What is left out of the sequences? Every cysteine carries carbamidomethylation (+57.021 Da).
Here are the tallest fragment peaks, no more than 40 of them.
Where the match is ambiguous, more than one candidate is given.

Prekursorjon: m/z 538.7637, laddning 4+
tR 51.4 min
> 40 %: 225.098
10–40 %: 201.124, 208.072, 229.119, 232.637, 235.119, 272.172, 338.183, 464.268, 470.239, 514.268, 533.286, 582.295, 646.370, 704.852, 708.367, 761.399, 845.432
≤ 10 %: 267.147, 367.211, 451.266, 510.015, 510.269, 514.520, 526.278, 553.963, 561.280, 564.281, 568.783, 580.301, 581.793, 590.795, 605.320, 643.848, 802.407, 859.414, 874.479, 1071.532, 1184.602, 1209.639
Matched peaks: y3 +SEK(+4.03) = 367.211, y4 +P = 464.268, y4^2 = 232.637, b2 +SH = 225.098, b3 +I = 338.183, b4 +L = 451.266, b5 +E = 580.301, b6 +Q = 708.367, b7 +H = 845.432, b10^2 +PHT = 590.795, b12^2 +LD = 704.852, b12^3 = 470.239, b13^2 +L = 761.399, y5-H3PO4 = 533.286, y5-H3PO4^2 = 267.147, y6-H3PO4 = 646.370, y8-H3PO4 = 874.479, y11-H3PO4 = 1209.639, y11-H3PO4^2 = 605.320, y14-H3PO4^2 = 802.407, b10-H2O^2 = 581.793, precursor-H3PO4^4 = 514.268, int LD-CO = 201.124, int LD = 229.119, int HP = 235.119, int PHTLD = 564.281, precursor-H3PO4^4 iso1 = 514.520, b10-H2O^2 iso1 = 582.295
Candidate peptides:
1. SHILEQHPHTLDLS(+79.97)PSEK(+4.03) (prob. 0.99)
Elemental formula: C90H139[2H]4N26O33P | Monoisotopic mass: 2151.0300 Da | Matched intensity: 81% | Cleavages seen: 11 of 17 | Organism: Homo sapiens | Neutral mass: 2151.026 Da

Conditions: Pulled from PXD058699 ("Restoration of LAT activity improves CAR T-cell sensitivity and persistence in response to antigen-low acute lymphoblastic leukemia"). The sample is from Homo sapiens. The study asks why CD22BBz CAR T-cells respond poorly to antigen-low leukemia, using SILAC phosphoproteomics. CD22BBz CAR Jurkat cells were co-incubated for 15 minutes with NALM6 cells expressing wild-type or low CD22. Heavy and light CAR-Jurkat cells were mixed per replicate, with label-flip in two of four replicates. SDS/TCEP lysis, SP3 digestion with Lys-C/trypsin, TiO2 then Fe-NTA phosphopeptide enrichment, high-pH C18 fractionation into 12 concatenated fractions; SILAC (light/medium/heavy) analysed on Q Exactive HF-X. Experimental condition: strain: Jurkat (CD22BBz CAR clone) co-incubated with NALM6; material: cells; time: 15 min co-incubation; extract: phosphopeptides (TiO2 and Fe-NTA enrichment); fraction: high pH fraction 5. Digest: trypsin. These are HCD spectra acquired on Q Exactive HF-X.